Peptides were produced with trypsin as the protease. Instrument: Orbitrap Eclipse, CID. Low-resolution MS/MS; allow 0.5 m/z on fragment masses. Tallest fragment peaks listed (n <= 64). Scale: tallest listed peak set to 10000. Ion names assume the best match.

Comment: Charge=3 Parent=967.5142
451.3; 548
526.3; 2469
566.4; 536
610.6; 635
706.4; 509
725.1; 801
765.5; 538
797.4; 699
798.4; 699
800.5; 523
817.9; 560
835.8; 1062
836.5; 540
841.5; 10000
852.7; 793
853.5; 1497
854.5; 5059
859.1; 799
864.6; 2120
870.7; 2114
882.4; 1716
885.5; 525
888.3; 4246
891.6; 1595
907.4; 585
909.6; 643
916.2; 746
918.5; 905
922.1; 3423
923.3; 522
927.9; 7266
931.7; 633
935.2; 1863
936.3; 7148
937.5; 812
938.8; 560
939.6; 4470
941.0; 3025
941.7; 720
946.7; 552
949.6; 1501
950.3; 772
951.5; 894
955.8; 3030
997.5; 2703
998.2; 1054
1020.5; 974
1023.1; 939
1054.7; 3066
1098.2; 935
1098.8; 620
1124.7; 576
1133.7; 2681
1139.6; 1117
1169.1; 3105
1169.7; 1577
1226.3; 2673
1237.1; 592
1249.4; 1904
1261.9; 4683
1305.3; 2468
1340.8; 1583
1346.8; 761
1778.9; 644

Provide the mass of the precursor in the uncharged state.
2899.521 Da = 3 × (m/z − 1.00728).

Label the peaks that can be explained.
706.4 y(8) | 907.4 y(10) | 1020.5 y(11) | 1249.4 y(24)²⁺ | 526.3 b(5)²⁺ | 610.6 b(7)²⁺ | 725.1 b(10)²⁺ | 798.4 b(11)²⁺ | 891.6 b(13)²⁺ | 941.0 b(14)²⁺ | 997.5 b(15)²⁺ | 1054.7 b(16)²⁺ | 1098.2 b(17)²⁺ | 1133.7 b(18)²⁺ | 1169.1 b(19)²⁺ | 1226.3 b(20)²⁺ | 1261.9 b(21)²⁺ | 1305.3 b(22)²⁺ | 1340.8 b(23)²⁺ | 817.9 b(12)-H2O²⁺ | 882.4 b(13)-H2O²⁺ | 1124.7 b(18)-H2O²⁺

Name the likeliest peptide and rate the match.
(+304.21)-VGGTK(+304.21)PAGGDFGEVLNSAANASATT (firm, 99%)

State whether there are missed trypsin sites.
None.

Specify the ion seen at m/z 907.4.
m/z 907.4 is labelled y(10), which refers to the last 10 residues (NSAANASATT), charge 1+.

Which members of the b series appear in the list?
b5, b7, b10, b11, b13, b14, b15, b16, b17, b18, b19, b20, b21, b22 and b23.

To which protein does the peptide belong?
Tumor protein D52 (TPD52, P55327), residues 188 to 212.